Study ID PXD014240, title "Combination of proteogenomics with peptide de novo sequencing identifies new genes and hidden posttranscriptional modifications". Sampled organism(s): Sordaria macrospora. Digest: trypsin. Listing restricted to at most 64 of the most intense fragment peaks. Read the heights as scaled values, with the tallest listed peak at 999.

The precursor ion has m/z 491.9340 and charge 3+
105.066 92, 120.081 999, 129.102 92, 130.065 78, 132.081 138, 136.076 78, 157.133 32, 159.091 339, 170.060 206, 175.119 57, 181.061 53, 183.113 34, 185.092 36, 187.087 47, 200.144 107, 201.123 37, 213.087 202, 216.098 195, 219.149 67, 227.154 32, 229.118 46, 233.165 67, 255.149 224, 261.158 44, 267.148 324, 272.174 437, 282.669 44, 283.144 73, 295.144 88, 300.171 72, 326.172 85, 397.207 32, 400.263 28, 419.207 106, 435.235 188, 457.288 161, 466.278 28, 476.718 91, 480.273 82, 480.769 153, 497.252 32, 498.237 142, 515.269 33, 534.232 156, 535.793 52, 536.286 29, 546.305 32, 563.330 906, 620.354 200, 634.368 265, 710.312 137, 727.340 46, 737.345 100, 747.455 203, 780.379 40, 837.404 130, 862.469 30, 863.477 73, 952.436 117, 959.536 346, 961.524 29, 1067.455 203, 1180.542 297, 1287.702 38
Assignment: WLSQPDLAPYRK 0.99
PTMs: none
Molecular formula: C69H104N18O18
Theoretical neutral mass: 1472.7776 Da
Mass error: +1.7 ppm
Share of listed intensity explained: 39%
Backbone bonds with an ion: 8 of 11
From protein: Histidine-specific methyltransferase SAM-dependent domain-containing protein (SMACR_03045, A0A8S8ZSP7)
Position in protein: 216-227
Neutral mass: 1472.780 Da
Assignments:
105.066 92 ?, 120.081 999 ?, 129.102 92 y1-H2O, 130.065 78 ?, 132.081 138 ?, 136.076 78 immonium Y, 157.133 32 ?, 159.091 339 immonium W, 170.060 206 ?, 175.119 57 ?, 181.061 53 ?, 183.113 34 ?, 185.092 36 ?, 187.087 47 ?, 200.144 107 ?, 201.123 37 ?, 213.087 202 ?, 216.098 195 ?, 219.149 67 ?, 227.154 32 ?, 229.118 46 ?, 233.165 67 ?, 255.149 224 ?, 261.158 44 ?, 267.148 324 ?, 272.174 437 a2, 282.669 44 ?, 283.144 73 ?, 295.144 88 ?, 300.171 72 b2, 326.172 85 PDL internal, 397.207 32 PDLA internal, 400.263 28 ?, 419.207 106 ?, 435.235 188 ?, 457.288 161 ?, 466.278 28 y3, 476.718 91 ?, 480.273 82 y8²⁺, 480.769 153 ?, 497.252 32 b4-H2O, 498.237 142 b4-NH3, 515.269 33 b4, 534.232 156 ?, 535.793 52 y9-NH3²⁺, 536.286 29 ?, 546.305 32 y4-NH3, 563.330 906 y4, 620.354 200 ?, 634.368 265 y5, 710.312 137 b6-NH3, 727.340 46 b6, 737.345 100 ?, 747.455 203 y6, 780.379 40 ?, 837.404 130 ?, 862.469 30 y7, 863.477 73 ?, 952.436 117 ?, 959.536 346 y8, 961.524 29 ?, 1067.455 203 ?, 1180.542 297 ?, 1287.702 38 y11